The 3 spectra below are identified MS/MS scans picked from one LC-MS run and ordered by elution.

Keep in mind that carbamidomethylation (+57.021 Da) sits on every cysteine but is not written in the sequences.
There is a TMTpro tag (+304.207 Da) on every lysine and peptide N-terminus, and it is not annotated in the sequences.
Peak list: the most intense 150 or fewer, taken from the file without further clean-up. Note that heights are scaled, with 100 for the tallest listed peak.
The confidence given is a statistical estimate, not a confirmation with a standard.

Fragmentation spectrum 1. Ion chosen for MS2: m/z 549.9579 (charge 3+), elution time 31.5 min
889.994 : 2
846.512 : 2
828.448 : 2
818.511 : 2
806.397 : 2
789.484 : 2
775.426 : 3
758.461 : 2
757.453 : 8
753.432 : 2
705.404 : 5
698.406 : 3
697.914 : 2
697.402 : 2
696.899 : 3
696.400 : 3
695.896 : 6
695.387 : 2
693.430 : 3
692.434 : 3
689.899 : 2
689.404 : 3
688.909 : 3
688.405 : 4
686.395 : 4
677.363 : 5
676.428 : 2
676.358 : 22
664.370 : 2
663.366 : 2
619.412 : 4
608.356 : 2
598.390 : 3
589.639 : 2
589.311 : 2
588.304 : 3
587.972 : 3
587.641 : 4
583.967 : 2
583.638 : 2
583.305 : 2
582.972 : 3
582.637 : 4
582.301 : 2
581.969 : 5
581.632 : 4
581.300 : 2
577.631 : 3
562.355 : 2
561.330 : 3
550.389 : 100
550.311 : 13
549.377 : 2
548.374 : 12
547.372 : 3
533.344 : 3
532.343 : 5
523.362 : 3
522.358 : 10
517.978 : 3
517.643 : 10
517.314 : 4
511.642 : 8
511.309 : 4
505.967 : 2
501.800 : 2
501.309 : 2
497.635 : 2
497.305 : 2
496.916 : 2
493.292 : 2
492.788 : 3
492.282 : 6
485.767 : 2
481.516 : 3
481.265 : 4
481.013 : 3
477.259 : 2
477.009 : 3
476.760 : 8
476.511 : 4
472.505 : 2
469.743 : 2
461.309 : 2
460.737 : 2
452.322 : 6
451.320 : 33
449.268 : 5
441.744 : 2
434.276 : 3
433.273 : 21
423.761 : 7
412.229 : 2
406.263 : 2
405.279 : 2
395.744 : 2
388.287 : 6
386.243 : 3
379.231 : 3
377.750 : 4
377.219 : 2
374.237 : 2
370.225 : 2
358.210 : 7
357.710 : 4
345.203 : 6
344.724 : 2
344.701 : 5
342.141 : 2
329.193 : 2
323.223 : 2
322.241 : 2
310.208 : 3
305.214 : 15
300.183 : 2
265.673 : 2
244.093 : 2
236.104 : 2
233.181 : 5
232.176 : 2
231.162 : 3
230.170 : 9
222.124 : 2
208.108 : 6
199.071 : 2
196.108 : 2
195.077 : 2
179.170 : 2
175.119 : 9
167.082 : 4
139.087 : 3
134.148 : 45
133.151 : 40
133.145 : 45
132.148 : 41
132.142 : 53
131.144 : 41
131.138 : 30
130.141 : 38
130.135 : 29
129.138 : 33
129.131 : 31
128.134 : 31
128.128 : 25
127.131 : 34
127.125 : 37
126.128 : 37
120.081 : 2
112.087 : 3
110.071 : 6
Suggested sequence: QQDVSS[+79.9663]PAK, 85% / QQDVS[+79.9663]SPAK, 10%
Theoretical neutral mass: 1646.8526 Da
Measured neutral mass: 1646.852 Da
Termini: one end was not made by the enzyme
Marked peaks (best match):
451.32: y(1)
522.36: y(2)
619.41: y(3)
310.21: y(3)++
433.27: b(1)
561.33: b(2)
676.36: b(3)
775.43: b(4)
405.28: a(1)
305.21: cleaved tag
126.13: reporter
127.13: reporter
127.13: reporter
128.13: reporter
128.13: reporter
129.13: reporter
129.14: reporter
130.14: reporter
130.14: reporter
131.14: reporter
131.14: reporter
132.14: reporter
132.15: reporter
133.15: reporter
133.15: reporter
134.15: reporter
434.28: b(1) isotope
452.32: y(1) isotope
523.36: y(2) isotope
677.36: b(3) isotope

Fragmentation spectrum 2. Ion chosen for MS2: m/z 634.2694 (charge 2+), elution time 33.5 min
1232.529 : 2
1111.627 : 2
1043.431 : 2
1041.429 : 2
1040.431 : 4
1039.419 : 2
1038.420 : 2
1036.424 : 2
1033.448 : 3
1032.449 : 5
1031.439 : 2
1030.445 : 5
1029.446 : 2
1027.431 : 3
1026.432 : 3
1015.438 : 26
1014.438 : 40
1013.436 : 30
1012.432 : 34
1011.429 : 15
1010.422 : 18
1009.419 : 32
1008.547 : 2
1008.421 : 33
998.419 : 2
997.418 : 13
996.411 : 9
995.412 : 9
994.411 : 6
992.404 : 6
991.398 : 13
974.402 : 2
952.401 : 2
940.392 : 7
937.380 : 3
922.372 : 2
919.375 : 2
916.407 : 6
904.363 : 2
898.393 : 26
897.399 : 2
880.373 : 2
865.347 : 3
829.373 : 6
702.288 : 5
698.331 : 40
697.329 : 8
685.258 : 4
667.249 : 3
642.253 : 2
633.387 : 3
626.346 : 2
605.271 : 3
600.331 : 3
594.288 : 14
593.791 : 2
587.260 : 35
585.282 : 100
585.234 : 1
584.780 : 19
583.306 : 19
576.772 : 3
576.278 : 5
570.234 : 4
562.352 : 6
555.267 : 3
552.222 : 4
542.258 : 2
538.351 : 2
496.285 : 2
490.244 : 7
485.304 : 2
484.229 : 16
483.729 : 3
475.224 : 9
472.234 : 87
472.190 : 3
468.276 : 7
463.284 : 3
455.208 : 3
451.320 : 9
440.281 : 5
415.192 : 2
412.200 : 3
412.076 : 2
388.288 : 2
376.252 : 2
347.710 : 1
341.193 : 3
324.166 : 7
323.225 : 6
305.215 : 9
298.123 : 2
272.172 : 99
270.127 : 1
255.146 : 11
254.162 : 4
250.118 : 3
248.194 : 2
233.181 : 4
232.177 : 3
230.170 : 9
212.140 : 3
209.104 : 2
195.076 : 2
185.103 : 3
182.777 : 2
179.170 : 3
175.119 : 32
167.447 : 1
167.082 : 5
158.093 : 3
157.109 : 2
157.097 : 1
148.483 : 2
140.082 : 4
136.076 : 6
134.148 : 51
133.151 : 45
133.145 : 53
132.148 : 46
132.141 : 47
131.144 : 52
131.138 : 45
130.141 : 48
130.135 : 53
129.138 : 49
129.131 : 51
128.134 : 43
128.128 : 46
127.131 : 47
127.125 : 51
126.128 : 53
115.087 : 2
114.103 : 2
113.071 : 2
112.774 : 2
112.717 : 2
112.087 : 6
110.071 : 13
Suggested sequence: YDDMS[+79.9663]PR, 99%
Theoretical neutral mass: 1266.5276 Da
Measured neutral mass: 1266.524 Da
Termini: one end was not made by the enzyme
Marked peaks:
175.12: y(1)
272.17: y(2)
468.28: b(1)
583.31: b(2)
698.33: b(3)
829.37: b(4)
157.11: y(1)-H2O
158.09: y(1)-NH3
254.16: y(2)-H2O
255.15: y(2)-NH3
341.19: y(3)-H3PO4
472.23: y(4)-H3PO4
587.26: y(5)-H3PO4
702.29: y(6)-H3PO4
898.39: b(5)-H3PO4
440.28: a(1)
585.28: prec-H3PO4++
112.09: imm. R-NH3
136.08: imm. Y
305.22: cleaved tag
126.13: reporter
127.13: reporter
127.13: reporter
128.13: reporter
128.13: reporter
129.13: reporter
129.14: reporter
130.14: reporter
130.14: reporter
131.14: reporter
131.14: reporter
132.14: reporter
132.15: reporter
133.15: reporter
133.15: reporter
134.15: reporter

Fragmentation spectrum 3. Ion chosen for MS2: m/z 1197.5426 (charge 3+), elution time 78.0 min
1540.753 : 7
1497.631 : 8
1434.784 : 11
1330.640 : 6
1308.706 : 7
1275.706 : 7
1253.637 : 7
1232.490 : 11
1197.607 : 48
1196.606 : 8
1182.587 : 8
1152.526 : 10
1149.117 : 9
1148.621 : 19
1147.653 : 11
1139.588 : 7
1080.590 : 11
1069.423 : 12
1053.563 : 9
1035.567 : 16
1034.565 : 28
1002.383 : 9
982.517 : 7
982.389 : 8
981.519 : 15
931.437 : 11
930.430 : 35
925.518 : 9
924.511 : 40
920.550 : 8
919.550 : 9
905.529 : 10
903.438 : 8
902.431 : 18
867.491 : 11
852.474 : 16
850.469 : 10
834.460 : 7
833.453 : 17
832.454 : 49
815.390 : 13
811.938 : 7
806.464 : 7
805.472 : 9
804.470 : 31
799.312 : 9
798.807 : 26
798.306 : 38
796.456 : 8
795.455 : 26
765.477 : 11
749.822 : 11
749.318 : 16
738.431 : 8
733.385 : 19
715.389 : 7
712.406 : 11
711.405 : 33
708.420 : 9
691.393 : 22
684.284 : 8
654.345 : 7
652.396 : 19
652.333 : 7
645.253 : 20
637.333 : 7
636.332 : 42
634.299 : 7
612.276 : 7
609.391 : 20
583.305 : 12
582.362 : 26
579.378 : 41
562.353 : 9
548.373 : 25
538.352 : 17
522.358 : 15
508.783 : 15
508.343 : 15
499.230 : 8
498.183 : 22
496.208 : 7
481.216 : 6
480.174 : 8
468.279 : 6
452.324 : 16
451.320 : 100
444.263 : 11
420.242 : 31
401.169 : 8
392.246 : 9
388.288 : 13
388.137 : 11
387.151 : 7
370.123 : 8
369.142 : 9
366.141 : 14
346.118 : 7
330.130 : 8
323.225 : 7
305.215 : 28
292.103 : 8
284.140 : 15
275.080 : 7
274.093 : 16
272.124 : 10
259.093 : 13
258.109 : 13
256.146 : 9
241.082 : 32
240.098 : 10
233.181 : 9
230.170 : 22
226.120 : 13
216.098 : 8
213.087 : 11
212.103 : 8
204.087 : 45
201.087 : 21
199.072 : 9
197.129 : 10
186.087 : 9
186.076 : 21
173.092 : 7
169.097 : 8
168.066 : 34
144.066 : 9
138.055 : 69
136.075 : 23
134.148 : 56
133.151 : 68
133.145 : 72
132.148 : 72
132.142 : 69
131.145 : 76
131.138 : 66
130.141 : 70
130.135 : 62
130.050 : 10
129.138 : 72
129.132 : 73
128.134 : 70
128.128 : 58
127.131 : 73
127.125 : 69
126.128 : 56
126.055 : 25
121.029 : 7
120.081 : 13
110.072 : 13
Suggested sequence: YDS[+79.9663]YSSYCNAVAEAEIEAEEGGVEMK as its M+1 isotope, 95%
Theoretical neutral mass: 3588.5811 Da
Measured neutral mass: 3589.606 Da (M+1 peak)
Marked peaks:
451.32: y(1)
582.36: y(2)
711.41: y(3)
867.49: y(5)
924.51: y(6)
1053.56: y(7)
1182.59: y(8)
1253.64: y(9)
468.28: b(1)
583.31: b(2)
850.47: y(5)-NH3
652.33: b(3)-H3PO4
815.39: b(4)-H3PO4
902.43: b(5)-H3PO4
982.39: b(5)-H2O
1069.42: b(6)-H2O
1152.53: b(7)-H3PO4
1232.49: b(7)-H2O
1497.63: b(10)-H3PO4
272.12: int(AEA)
330.13: int(EAE)
346.12: int(CNA)
387.15: int(AEEG)
401.17: int(AEAE)
136.08: imm. Y
305.22: cleaved tag
126.13: reporter
127.13: reporter
127.13: reporter
128.13: reporter
128.13: reporter
129.13: reporter
129.14: reporter
130.14: reporter
130.14: reporter
131.14: reporter
131.15: reporter
132.14: reporter
132.15: reporter
133.15: reporter
133.15: reporter
134.15: reporter
452.32: y(1) isotope
712.41: y(3) isotope
903.44: b(5)-H3PO4 isotope
925.52: y(6) isotope

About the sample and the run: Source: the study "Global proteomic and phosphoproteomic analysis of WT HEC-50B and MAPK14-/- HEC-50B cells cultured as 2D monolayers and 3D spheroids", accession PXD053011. The material is from Homo sapiens. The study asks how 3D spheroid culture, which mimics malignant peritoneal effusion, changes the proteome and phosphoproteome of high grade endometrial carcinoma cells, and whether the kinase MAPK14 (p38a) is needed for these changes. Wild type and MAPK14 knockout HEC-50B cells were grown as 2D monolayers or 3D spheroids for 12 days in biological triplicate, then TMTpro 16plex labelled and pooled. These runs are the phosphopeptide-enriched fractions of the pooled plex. The sample: strain: HEC-50B; material: cells; time: 12 days culture; extract: phosphopeptides (Fe-NTA enrichment); mixed conditions: wild type and MAPK14 knockout, 2D monolayer and 3D spheroid; fraction: 4. Proteins were proteolysed with trypsin. Data were collected with HCD fragmentation on Orbitrap Exploris 480.